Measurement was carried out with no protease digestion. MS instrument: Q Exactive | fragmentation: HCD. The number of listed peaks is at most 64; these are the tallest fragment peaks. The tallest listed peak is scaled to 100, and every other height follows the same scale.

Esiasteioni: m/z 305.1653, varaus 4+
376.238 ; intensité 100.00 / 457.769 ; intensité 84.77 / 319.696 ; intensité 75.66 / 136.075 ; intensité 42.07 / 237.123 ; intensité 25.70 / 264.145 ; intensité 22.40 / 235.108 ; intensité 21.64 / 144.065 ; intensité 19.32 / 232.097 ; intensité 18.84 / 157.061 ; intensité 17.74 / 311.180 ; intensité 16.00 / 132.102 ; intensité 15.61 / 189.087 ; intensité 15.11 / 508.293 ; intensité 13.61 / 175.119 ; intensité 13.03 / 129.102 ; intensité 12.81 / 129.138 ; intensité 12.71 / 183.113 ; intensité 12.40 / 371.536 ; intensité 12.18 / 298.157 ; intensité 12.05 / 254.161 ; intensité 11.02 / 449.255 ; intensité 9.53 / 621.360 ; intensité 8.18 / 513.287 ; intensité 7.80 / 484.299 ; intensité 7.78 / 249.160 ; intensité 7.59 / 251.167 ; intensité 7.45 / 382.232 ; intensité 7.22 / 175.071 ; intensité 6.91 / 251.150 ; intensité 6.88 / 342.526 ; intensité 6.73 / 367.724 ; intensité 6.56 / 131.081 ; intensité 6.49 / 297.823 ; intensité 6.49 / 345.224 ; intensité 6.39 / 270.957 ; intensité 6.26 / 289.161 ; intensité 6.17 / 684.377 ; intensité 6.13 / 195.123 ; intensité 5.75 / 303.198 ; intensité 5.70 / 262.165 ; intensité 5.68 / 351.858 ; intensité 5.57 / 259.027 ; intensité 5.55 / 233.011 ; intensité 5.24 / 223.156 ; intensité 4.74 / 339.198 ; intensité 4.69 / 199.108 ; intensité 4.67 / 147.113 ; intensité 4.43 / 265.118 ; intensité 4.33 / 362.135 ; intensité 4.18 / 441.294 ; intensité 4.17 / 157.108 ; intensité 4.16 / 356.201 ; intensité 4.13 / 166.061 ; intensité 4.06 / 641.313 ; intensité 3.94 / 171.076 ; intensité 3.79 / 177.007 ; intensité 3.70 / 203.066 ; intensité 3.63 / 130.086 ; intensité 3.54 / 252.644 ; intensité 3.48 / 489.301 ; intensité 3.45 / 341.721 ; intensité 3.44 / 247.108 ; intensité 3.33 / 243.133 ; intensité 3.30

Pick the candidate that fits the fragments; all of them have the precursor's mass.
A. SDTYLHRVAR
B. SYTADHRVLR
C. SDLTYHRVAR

Answer: A
Matched b and y ions per candidate: 9 for A, 1 for B and 7 for C.

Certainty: high
Explained peaks: imm(Y) 136.08, y1-H2O+ 157.11, a2+ 175.07, y1+ 175.12, b2+ 203.07, int(LH-CO) 223.16, int(TY-CO) 237.12, int(TY-H2O) 247.11, int(LH) 251.15, y4++ 251.17, int(TY) 265.12, y5-NH3++ 311.18, y5++ 319.70, y8+++ 339.20, y3+ 345.22, y6-NH3++ 367.72, y6++ 376.24, y7-NH3++ 449.26, y7++ 457.77, y4-NH3+ 484.30, y8++ 508.29, y5-NH3+ 621.36